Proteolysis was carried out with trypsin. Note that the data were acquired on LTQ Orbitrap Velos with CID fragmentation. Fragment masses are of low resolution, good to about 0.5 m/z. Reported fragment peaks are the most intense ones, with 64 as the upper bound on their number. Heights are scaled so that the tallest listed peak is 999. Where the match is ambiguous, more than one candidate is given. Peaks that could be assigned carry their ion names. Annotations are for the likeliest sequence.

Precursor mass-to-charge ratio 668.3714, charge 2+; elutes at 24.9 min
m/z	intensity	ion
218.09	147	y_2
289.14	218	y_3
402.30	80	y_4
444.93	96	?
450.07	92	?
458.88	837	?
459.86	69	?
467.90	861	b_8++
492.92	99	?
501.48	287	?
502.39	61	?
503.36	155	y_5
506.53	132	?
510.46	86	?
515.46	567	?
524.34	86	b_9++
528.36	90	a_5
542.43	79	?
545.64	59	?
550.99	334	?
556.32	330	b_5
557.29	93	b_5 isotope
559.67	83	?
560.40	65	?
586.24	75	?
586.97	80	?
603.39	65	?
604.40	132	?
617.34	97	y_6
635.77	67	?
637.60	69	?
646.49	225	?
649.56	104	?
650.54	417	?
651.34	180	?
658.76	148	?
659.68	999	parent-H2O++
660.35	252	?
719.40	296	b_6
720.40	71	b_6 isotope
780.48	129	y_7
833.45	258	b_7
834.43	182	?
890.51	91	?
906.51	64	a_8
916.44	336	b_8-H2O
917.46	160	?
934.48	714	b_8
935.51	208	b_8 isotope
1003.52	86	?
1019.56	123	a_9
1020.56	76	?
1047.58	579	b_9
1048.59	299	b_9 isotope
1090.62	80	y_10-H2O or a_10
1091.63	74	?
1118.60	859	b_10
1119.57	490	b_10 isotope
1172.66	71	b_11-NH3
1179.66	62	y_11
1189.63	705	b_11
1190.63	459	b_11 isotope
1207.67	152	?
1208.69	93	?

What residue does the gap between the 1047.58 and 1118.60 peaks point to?
The gap is 71.02, which matches alanine (A), residue mass 71.04.

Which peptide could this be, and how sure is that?
1. RAQTVYNTLAAK 99%